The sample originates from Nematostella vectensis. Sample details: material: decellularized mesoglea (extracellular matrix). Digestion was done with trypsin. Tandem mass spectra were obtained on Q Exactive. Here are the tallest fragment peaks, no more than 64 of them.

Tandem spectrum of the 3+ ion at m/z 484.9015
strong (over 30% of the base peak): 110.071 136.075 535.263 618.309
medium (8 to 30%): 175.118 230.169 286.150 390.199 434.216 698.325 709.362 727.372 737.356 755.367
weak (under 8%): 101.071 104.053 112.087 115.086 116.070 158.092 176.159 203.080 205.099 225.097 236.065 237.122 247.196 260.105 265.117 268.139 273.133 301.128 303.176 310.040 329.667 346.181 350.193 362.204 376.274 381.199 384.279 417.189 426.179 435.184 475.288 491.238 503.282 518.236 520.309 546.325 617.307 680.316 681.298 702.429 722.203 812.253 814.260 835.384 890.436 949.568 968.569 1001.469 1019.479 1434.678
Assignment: [TMT6plex]-C[Carbamidomethyl]IDHYTMQR [0.99]
Molecular formula: C58[13C]4H98N17[15N]O18S2
Calculated monoisotopic mass: 1451.6852 Da
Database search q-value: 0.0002
Order taken from the database: none
Fragment assignments: Imm-Q = 101.071, Imm-M = 104.053, Imm-H = 110.071, Imm-R-NH3 = 112.087, Imm-Y = 136.075, y1-NH3 = 158.092, y1 = 175.118, tag ion = 230.169, internal YT-CO = 237.122, internal MQ = 260.105, internal YT = 265.117, internal HY-CO = 273.133, y2-NH3 = 286.150, internal HY = 301.128, y2 = 303.176, a1 = 362.204, b1 = 390.199, y3-NH3 = 417.189, y3 = 434.216, a2 = 475.288, b2 = 503.282, y4-NH3 = 518.236, y4 = 535.263, b3 = 618.309, y5-H2O = 680.316, y5-NH3 = 681.298, y5 = 698.325, a4 = 727.372, b4-H2O = 737.356, b4 = 755.367, y6 = 835.384, b6-H2O = 1001.469, b6 = 1019.479